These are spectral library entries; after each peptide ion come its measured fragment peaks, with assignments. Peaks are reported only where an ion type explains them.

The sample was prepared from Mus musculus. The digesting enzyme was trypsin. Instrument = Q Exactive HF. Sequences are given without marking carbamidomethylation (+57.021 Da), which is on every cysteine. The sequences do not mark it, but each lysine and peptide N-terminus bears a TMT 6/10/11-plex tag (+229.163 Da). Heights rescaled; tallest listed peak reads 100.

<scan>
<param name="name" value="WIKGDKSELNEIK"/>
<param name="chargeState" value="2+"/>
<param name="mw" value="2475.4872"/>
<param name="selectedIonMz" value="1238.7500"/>
<x>230.170 359.249 376.276 489.360 600.392 732.446 845.530 873.031 974.574 1051.114 1988.151</x>
<intensity>100 2 46 17 13 9 6 3 4 3 2</intensity>
<annotation>"intact tag" "y1-NH3+" "y1+" "y2+" "y3-H2O+" "y4+" "y5+" "b9++" "y6+" "b12++" "b11+"</annotation>
</scan>
ID confidence: good

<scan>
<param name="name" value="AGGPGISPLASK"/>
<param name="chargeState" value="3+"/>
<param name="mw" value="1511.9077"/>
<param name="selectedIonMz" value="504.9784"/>
<x>157.097 183.113 183.149 185.092 201.124 211.144 230.170 273.212 280.166 282.181 298.176 301.207 358.229 369.213 376.276 387.256 415.251 445.299 463.308 512.302 516.336 534.346 541.331 569.325 647.430 654.414 682.409 741.447 744.483 751.431 769.441</x>
<intensity>7 2 38 8 2 15 65 7 2 3 4 10 12 2 32 7 49 3 51 4 5 74 19 100 25 34 19 7 15 21 16</intensity>
<annotation>"int SP-CO" "int IS-H2O" "int PL-CO" "int SP" "int IS" "int PL" "intact tag" "a1+" "int ISP-H2O" "int PLA" "int ISP" "b1+" "b2+" "int SPLA" "y1+" "a3+" "b3+" "y2-H2O+" "y2+" "b4+" "y3-H2O+" "y3+" "y9-NH3++" "b5+" "y4+" "a6+" "b6+" "a7+" "y5+" "b7-H2O+" "b7+"</annotation>
</scan>
ID confidence: firm

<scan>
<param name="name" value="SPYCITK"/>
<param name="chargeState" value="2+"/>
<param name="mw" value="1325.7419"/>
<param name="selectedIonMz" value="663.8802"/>
<x>133.043 136.076 230.170 233.128 261.124 289.207 317.202 324.102 375.172 376.276 421.155 477.324 534.240 549.323 577.321 590.409 709.355 737.350 750.439 822.439 850.434 913.502 923.486 951.481 1010.557</x>
<intensity>3 2 100 11 9 30 35 2 1 24 20 31 3 6 8 13 10 18 19 5 5 9 1 2 25</intensity>
<annotation>"imm. C(cam)" "imm. Y" "intact tag" "int PY-CO" "int PY" "a1+" "b1+" "int YC" "int CIT" "y1+" "int PYC" "y2+" "int PYCI" "a3+" "b3+" "y3+" "a4+" "b4+" "y4+" "a5+" "b5+" "y5+" "a6+" "b6+" "y6+"</annotation>
</scan>
ID confidence: firm